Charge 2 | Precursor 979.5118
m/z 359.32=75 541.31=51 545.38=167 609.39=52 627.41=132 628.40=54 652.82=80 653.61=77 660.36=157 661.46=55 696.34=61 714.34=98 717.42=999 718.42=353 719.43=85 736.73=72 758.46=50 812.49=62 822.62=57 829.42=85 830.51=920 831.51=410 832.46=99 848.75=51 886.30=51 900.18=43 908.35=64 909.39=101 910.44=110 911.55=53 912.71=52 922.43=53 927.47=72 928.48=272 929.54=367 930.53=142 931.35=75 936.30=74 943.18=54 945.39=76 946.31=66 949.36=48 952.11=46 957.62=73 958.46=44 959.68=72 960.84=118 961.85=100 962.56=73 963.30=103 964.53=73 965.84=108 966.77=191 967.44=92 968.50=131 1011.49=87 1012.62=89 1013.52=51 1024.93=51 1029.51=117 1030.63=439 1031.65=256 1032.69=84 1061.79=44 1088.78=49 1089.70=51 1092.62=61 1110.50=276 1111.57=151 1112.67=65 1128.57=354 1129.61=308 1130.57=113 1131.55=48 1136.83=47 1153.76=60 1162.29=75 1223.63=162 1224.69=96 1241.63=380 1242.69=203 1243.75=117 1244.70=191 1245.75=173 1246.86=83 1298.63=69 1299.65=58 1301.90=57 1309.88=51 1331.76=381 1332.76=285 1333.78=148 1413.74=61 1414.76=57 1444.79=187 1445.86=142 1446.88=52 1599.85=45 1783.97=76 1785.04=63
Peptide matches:
* AAGDAGALSDVTVIGDSVALR	high
Mods: none
Molecular formula: C82H140N24O31
Measured neutral mass: 1957.009 Da
Cleavage: one end was not made by the enzyme
Residues whose order the peaks leave open: A1-D4, A5-G6, S17-V18, A19-L20
What each peak is:
359.32: y3
545.38: y5
660.36: y6
717.42: y7
830.51: y8
929.54: y9
1030.63: y10
1244.70: y12
1331.76: y13
1444.79: y14
758.46: y15 2+
822.62: y17 2+
627.41: b8
714.34: b9
829.42: b10
928.48: b11
1029.51: b12
1128.57: b13
1241.63: b14
1298.63: b15
1413.74: b16
1599.85: b18
1783.97: b20
812.49: y8-H2O
1012.62: y10-H2O
609.39: b8-H2O
696.34: b9-H2O
910.44: b11-H2O
1011.49: b12-H2O
1110.50: b13-H2O
1223.63: b14-H2O
628.40: b8 isotope
661.46: y6 isotope
718.42: y7 isotope
831.51: y8 isotope
930.53: y9 isotope
1031.65: y10 isotope
1111.57: b13-H2O isotope
1224.69: b14-H2O isotope
1242.69: b14 isotope
1245.75: y12 isotope
1299.65: b15 isotope
1332.76: y13 isotope
1414.76: b16 isotope
1445.86: y14 isotope
1785.04: b20 isotope

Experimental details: The study's record names Streptococcus agalactiae FSL S3-026 and Streptococcus dysgalactiae subsp. equisimilis SK1249. The protease here was trypsin. Fragment m/z values are accurate only to about 0.5.